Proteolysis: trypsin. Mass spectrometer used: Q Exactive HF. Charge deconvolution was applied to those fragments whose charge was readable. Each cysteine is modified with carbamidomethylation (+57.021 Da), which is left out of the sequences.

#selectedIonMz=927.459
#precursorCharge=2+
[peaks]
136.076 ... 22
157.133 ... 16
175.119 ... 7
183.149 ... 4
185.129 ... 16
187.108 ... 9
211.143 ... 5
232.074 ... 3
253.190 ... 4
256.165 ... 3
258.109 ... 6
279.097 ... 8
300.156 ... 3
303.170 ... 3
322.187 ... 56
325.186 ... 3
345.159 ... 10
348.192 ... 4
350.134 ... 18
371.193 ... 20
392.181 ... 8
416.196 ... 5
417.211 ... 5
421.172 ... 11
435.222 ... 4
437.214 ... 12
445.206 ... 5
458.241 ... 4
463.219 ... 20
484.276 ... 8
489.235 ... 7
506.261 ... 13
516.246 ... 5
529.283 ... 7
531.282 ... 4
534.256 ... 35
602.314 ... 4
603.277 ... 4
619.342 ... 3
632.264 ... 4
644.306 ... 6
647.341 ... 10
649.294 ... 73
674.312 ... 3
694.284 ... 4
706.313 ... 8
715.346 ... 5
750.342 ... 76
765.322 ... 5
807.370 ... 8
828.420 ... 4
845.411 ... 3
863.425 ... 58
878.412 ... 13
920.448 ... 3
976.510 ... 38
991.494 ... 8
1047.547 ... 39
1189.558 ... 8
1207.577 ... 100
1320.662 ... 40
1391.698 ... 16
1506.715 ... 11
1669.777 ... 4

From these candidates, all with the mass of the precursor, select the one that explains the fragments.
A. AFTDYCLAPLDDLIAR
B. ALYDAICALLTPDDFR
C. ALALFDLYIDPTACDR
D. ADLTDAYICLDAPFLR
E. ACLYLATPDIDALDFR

B; ALYDAICALLTPDDFR.

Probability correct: 99%
Fragment ions:
Y immonium	136.076
a(2)	157.133
y(1)	175.119
b(2)	185.129
internal-CA	232.074
internal-YD	279.097
internal-DAI	300.156
y(2)	322.187
internal-AIC	345.159
b(3)	348.192
internal-YDA	350.134
internal-LYD	392.181
internal-AICA	416.196
a(4)	435.222
y(3)	437.214
b(4)-H2O	445.206
internal-ICAL	458.241
b(4)	463.219
a(5)	506.261
b(5)-H2O	516.246
b(5)	534.256
a(6)	619.342
y(5)-NH3	632.264
b(6)	647.341
y(5)	649.294
y(6)	750.342
b(7)	807.370
y(7)-H2O	845.411
y(7)	863.425
b(8)	878.412
y(8)	976.510
b(9)	991.494
y(9)	1047.547
y(10)-H2O	1189.558
y(10)	1207.577
y(11)	1320.662
y(12)	1391.698
y(13)	1506.715
y(14)	1669.777